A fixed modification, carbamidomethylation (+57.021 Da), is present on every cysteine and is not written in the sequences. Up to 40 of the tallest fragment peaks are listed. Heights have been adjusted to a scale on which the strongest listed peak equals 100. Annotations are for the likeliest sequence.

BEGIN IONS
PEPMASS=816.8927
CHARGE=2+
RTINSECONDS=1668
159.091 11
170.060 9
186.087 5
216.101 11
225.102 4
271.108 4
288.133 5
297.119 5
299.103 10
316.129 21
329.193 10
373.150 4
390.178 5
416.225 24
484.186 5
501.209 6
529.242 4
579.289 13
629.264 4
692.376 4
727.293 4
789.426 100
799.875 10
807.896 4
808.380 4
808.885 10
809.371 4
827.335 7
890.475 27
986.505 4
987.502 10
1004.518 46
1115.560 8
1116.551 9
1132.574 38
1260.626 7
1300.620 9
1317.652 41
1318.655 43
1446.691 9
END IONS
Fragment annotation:
159.091	Imm-W
186.087	int GQ
288.133	a2
316.129	b2
329.193	y3
373.150	b3
416.225	y4
484.186	b4-17
501.209	b4
579.289	y5
629.264	b5
692.376	y6
789.426	y7
808.380	prec-17^2+
827.335	b7-17
890.475	y8
986.505	y9-18
1004.518	y9
1115.560	y10-17
1132.574	y10
1260.626	y11
1300.620	y12-17
1317.652	y12
1318.655	y12 M+1
1446.691	y13
Possible peptides:
  WEGQQNTPLYSGPR (99%)
Modified residues: none
Chemical formula: C72H105N21O23
Calculated mass: 1631.7692 Da
Source protein: Glycosyltransferase RgtA/B/C/D-like domain-containing protein (FEAC_29130, A0A0D8FQC8)
Protein positions: 693-706
Neutral mass: 1631.771 Da
Order not shown by the fragments: G12-R14

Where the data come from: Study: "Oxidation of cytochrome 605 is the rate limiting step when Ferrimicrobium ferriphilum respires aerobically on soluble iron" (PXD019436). Organism of origin: Ferrimicrobium acidiphilum DSM 19497. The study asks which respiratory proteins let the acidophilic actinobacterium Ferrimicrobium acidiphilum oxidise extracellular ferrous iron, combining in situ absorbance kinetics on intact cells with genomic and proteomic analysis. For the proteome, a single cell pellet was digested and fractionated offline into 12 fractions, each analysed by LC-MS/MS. Conditions of this sample: strain: DSM 19497; material: cells. Digestion of the proteins employed trypsin. Fragment spectra were generated by HCD and measured on Orbitrap Fusion.